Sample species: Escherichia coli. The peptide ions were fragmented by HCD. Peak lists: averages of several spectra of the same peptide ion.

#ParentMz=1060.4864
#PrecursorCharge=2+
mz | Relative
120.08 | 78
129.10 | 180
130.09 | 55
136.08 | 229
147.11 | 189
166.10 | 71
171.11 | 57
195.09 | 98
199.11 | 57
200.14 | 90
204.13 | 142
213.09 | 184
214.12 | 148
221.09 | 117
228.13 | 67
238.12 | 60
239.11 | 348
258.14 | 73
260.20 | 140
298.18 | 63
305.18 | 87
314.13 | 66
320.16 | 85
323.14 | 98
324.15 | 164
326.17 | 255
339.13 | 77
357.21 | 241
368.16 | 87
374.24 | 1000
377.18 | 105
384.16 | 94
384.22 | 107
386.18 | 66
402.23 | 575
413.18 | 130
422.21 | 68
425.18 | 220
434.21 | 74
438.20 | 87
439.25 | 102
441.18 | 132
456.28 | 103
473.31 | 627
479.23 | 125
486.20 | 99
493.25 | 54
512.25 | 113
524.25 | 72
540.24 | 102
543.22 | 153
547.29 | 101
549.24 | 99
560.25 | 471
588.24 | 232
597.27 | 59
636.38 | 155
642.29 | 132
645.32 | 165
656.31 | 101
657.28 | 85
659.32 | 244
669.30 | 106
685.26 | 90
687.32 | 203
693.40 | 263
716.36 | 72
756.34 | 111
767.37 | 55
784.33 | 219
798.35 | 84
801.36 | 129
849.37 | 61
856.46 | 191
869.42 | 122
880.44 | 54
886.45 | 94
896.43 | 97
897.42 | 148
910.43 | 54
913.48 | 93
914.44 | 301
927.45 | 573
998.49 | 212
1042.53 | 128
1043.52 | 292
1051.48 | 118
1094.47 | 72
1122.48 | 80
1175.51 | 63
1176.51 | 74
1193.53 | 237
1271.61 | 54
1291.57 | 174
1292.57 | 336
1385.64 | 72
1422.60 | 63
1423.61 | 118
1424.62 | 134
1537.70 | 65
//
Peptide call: HTFYWNC(+57.02)LAPNAGGEPTGK
Conf.: very strong
Modifications: carbamidomethylation on C7 | Chemical formula: C95H134N26O28S | Bond coverage: 13 of 18 | Protein: Superoxide dismutase [Fe] (sodB, P0AGD3) | Protein positions: 74-92
Peak identities: immonium F = 120.08, y1-H2O = 129.10, y1-NH3 = 130.09, immonium Y = 136.08, y1 = 147.11, y2 = 204.13, b2 = 239.11, y3 = 305.18, y4-H2O = 384.22, b3 = 386.18, y4 = 402.23, y12-H2O^2 = 547.29, b4 = 549.24, b9^2 = 597.27, y7 = 645.32, y8 = 716.36, b6 = 849.37, y10-NH3 = 910.43, y10 = 927.45, y11 = 998.49, prec-H2O^2 = 1051.48, b8 = 1122.48, b9-H2O = 1175.51, b9-NH3 = 1176.51, b9 = 1193.53, y13 = 1271.61, y14 = 1385.64